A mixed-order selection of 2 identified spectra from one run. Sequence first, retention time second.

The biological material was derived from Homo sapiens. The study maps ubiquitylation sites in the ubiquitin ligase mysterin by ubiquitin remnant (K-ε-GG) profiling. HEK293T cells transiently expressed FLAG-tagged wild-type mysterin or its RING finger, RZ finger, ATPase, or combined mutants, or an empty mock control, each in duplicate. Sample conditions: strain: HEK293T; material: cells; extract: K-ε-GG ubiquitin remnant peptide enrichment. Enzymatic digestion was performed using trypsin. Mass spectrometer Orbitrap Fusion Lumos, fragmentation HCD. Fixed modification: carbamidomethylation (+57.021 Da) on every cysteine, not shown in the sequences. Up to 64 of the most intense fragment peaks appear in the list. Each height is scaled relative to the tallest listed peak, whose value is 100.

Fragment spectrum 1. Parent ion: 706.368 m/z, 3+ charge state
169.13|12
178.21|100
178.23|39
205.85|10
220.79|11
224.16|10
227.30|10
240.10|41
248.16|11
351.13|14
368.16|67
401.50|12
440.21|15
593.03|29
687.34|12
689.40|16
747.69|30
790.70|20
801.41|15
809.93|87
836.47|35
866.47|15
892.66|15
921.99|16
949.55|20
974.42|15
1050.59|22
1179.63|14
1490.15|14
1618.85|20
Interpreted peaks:
- y2, 248.16
- y5, 689.40
- y6, 836.47
- y7, 949.55
- y8, 1050.59
- y9, 1179.63
- y13, 1618.85
- y13++, 809.93
- y14++, 866.47
- y13-NH3++, 801.41
- y15-NH3++, 921.99
- b2-H2O, 240.10
- b3-H2O, 368.16
- int(PVNE), 440.21
ID: EQQLPVNEETLFQK(gg)ATK (good)
Recorded at 70.5 min

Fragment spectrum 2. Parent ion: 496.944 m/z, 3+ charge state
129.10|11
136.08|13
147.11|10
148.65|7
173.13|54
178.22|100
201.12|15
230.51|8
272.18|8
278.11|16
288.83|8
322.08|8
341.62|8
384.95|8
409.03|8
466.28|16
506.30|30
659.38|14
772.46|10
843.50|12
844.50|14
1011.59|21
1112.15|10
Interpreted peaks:
- y1, 147.11
- y5, 659.38
- y6, 772.46
- y7, 843.50
- y9, 1011.59
- y9++, 506.30
- b2, 201.12
- y1-H2O, 129.10
- a2, 173.13
- int(YN), 278.11
- Y immonium, 136.08
ID: TVYNPAALK(gg)AAQK (firm)
Recorded at 48.9 min